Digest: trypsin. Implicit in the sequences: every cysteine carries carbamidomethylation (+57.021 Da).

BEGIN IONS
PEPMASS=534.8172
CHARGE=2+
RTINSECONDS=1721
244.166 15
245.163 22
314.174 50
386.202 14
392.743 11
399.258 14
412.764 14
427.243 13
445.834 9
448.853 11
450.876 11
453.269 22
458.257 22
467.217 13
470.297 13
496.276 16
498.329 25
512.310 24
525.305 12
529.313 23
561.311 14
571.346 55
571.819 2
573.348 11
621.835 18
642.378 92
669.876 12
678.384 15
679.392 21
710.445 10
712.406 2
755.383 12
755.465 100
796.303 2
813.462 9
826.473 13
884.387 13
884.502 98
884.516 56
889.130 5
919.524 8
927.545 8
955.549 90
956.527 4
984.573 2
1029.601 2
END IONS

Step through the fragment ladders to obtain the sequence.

In neutral form, the 2+ precursor at m/z 534.8172 has a mass of 1067.620 Da.

The y series is read from the C-terminus and starts from water plus a proton (19.018):
y2 244.166: +225.148 = a gap, perhaps K + P
y4 458.257: +214.091 = a gap, perhaps D + V
y5 571.346: +113.089 = L/I
y6 642.378: +71.032 = A
y7 755.465: +113.087 = L/I
y8 884.502: +129.037 = E
y9 955.549: +71.047 = A
Delta (MH+ - last y): 113.08 = L/I

The b series is read from the N-terminus and starts from a proton (1.007):
b(n) 314.174: +313.167 = a gap, left open
b(n) 710.445: +396.271 = a gap, left open
End of the b ladder to MH+ - H2O: 340.17 = a gap, left open

Across the two ladders, b 710.445 to the complement of y 458.257: 99.07 = V
Across the two ladders, b 710.445 to the complement of y 244.166: 115.02 = D

These steps get as far as LAELALVD[225.148], leaving the gaps open. I and L are not distinguished.

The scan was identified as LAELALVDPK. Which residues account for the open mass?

225.148 = PK (calculated 225.148)
Whole peptide: calculated 1067.623 Da, measured 1067.620.

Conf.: very high
Annotated peaks:
  755.465 y7
  884.502 y8
  642.378 y6
  955.549 y9
  571.346 y5
  314.174 b3
  458.257 y4
  244.166 y2
  710.445 b7